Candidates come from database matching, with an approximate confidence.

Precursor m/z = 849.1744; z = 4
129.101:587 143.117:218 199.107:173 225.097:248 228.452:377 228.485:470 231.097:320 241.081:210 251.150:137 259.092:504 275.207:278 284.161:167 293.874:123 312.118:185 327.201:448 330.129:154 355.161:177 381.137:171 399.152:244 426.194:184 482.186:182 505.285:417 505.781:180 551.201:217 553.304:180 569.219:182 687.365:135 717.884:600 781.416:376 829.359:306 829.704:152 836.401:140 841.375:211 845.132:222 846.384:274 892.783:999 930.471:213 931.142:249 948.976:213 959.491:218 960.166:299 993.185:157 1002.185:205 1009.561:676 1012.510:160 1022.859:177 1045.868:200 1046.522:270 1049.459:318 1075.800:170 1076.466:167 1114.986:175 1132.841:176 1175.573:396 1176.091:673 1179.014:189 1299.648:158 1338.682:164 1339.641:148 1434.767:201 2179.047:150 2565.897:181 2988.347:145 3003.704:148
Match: EEASTSLPTKPTQGASSASEPQEAPPKPAEDKK (prob. 0.90)
Modified residues: none; Monoisotopic mass: 3392.6583 Da; Error: +3.0 ppm; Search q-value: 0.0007; Protein: Putative lipid scramblase CLPTM1 (CLPTM1, O96005); Taxon: Homo sapiens
Annotated peaks: 892.78 (y26+++) | 1009.56 (y9+) | 717.88 (y13++) | 129.10 (y1-H2O+) | 259.09 (b2+) | 327.20 (internal-PTK) | 505.29 (y9++) | 1175.57 (y23++) | 231.10 (a2+) | 275.21 (y2+) | 399.15 (b4-H2O+) | 959.49 (y28+++) | 930.47 (y27+++) | 241.08 (b2-H2O+) | 1434.77 (y13+) | 1045.87 (y31+++) | 312.12 (b3-H2O+) | 426.19 (internal-PQEA) | 355.16 (internal-EPQ) | 1338.68 (y26++) | 1012.51 (y20++) | 993.19 (y29+++) | 330.13 (b3+) | 687.37 (y6+)

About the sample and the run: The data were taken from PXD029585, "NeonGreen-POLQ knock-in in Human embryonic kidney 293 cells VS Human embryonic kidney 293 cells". The sample was prepared from Homo sapiens. The sample: strain: HEK-293T; material: nuclear extract; extract: mNeonGreen-Trap immunoprecipitation. The proteins were cleaved with trypsin. The instrument in this experiment was Orbitrap Exploris 480; ions were fragmented by HCD.